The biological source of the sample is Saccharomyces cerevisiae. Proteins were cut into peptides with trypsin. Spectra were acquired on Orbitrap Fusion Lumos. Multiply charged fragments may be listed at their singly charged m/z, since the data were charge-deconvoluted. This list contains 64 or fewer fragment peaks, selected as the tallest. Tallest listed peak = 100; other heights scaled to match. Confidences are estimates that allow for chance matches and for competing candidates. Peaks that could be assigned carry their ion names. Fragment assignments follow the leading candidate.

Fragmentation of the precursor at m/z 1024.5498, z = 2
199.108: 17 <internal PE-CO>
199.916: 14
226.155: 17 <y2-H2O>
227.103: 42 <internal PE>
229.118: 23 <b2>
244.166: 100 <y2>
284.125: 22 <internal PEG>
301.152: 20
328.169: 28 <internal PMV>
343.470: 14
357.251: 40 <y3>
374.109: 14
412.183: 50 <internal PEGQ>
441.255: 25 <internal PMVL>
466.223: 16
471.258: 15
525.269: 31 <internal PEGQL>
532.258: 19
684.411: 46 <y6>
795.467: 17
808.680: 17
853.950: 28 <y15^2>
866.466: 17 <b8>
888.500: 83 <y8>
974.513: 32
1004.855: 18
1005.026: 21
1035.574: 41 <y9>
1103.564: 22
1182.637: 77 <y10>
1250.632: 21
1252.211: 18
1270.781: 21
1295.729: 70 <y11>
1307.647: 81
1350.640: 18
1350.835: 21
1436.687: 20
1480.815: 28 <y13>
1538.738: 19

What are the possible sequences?
LDLPEGQLFFGFPMVLPK - 0.99

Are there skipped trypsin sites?
Missed cleavages: none.

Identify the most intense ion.
Ion: y2. m/z: 244.166. Corresponds to the last 2 residues (PK), charge 1+.

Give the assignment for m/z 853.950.
m/z 853.950 is assigned as y15^2, that is, the last 15 residues (PEGQLFFGFPMVLPK), charge 2+.

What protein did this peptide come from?
Ubiquitin fusion degradation protein 1 (UFD1, P53044), residues 292 to 309.